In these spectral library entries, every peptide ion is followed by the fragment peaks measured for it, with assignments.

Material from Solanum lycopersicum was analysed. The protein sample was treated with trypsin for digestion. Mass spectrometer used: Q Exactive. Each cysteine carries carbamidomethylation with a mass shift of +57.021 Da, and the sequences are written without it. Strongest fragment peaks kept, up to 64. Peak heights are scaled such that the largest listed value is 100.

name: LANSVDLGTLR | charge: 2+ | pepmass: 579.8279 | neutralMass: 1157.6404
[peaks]
674.383 <100> = y6
860.483 <77> = y8
559.356 <63> = y5
157.134 <62> = a2
974.526 <62> = y9
773.451 <50> = y7
185.129 <42> = b2
446.271 <31> = y4
1045.562 <31> = y10
175.119 <28> = y1
975.512 <26>
957.504 <22> = y9-NH3
201.087 <17>
202.083 <13> = int NS
634.280 <13>
747.360 <13>
173.092 <13>
300.155 <12>
1028.537 <12> = y10-NH3
959.553 <12>
136.076 <12>
129.103 <11>
658.425 <11>
299.171 <10> = b3
174.087 <9> = int NS-CO
143.118 <9> = int LG-CO
545.342 <9>
201.124 <9> = int DL-CO
368.195 <9> = b4-H2O
988.420 <9>
120.081 <9>
956.513 <8> = y9-H2O
870.470 <7>
283.141 <7> = int NSV-H2O
186.088 <6> = int AN
273.120 <6> = int ANS
1056.545 <6>
255.109 <6> = int ANS-H2O
327.168 <6>
147.113 <6>
440.253 <6>
171.112 <6> = int LG
187.108 <6> = int SV
229.118 <6> = int DL
816.365 <5>
110.071 <5>
519.252 <5>
386.204 <4> = b4
842.473 <3> = y8-H2O
173.129 <3>
184.072 <3> = int NS-H2O
416.179 <3> = int NSVD
353.218 <3>
158.093 <3> = y1-NH3
553.347 <3>
254.150 <3>
341.184 <3>
301.153 <3> = int NSV
288.203 <3> = y2
157.061 <2>
159.092 <2>
159.113 <2> = int SV-CO
284.124 <2>
843.464 <2> = y8-NH3
Assignment confidence: 0.99

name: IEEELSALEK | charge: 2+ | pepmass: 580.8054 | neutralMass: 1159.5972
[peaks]
215.139 <100> = a2
243.134 <65> = b2
918.475 <58> = y8
547.307 <44> = y5
1047.525 <33> = y9
147.113 <29> = y1
129.103 <28> = y1-H2O
660.394 <27> = y6
789.433 <23> = y7
259.092 <20> = int EE
460.277 <19> = y4
389.239 <18> = y3
258.145 <18> = y2-H2O
136.075 <17>
241.083 <13> = int EE-H2O
1029.501 <13> = y9-H2O
130.086 <9> = y1-NH3
372.176 <8> = b3
254.150 <8>
512.239 <7>
276.156 <7> = y2
120.081 <6>
494.229 <6>
388.137 <6> = int EEE
1030.519 <6>
183.149 <5>
771.425 <5> = y7-H2O
231.097 <5> = int EE-CO
211.143 <5>
370.125 <5> = int EEE-H2O
354.168 <5> = b3-H2O
155.082 <5>
383.193 <5>
401.205 <5> = int ELSA
197.129 <5>
173.128 <4>
159.092 <4>
Assignment confidence: 0.99

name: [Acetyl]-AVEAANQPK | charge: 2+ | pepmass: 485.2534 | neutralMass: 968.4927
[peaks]
628.341 <100> = y6
225.098 <83>
244.166 <72> = y2
757.383 <61> = y7
213.124 <60> = b2
129.102 <41> = y1-H2O
557.307 <39> = y5
746.385 <37>
229.118 <35> = int VE
201.123 <34> = int VE-CO
120.081 <32>
136.076 <30>
147.113 <30> = y1
342.167 <27> = b3
159.091 <27>
333.192 <26>
110.072 <23>
130.086 <21> = y1-NH3
338.182 <19>
208.072 <18>
355.198 <18> = y3-NH3
633.302 <17>
739.375 <15> = y7-H2O
638.293 <14>
243.109 <13> = int NQ
175.119 <13>
414.200 <13>
197.104 <13>
368.159 <12>
226.155 <11> = y2-H2O
385.184 <11> = int AANQ
540.282 <11> = y5-NH3
413.204 <11> = b4
740.364 <10> = y7-NH3
611.318 <10> = y6-NH3
274.151 <10>
469.245 <10> = y4-NH3
195.088 <9>
301.115 <9>
155.081 <6>
167.092 <6>
354.214 <6> = y3-H2O
759.428 <5>
249.160 <5>
403.193 <5>
442.227 <5>
158.092 <5> = int AN-CO
207.087 <5>
514.225 <5>
442.172 <4>
360.198 <4>
157.134 <4>
232.140 <4>
201.087 <4> = int EA
207.113 <4>
496.219 <4>
185.092 <4>
316.167 <4>
186.088 <4> = int AN
147.123 <4>
152.082 <4>
130.050 <4>
821.347 <4>
172.073 <4>
Assignment confidence: 0.99